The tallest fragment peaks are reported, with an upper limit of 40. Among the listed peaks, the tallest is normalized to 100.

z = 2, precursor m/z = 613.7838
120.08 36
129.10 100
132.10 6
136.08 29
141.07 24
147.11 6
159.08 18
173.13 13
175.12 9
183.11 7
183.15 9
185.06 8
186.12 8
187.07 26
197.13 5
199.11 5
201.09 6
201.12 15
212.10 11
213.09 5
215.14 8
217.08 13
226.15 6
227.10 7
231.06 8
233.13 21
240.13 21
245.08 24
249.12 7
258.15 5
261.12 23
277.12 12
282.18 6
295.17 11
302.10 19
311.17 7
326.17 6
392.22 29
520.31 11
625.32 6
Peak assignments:
132.10 y1 +L
295.17 y2 +Y
392.22 y3 +P
520.31 y4 +K
187.07 b2 +AD
302.10 b3 +D
159.08 a2
120.08 imm(F)
136.08 imm(Y)
Rank 1: ADDEFEKPYL
Confidence: confident
Chemical formula: C56H79N11O20
Precursor error: +2.3 ppm
Share of listed intensity explained: 31%

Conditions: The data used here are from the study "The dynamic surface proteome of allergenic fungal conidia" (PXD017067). Conditions of this sample: organism: Alternaria alternata; material: resting conidia. Protein cleavage by trypsin. Measured on Q Exactive.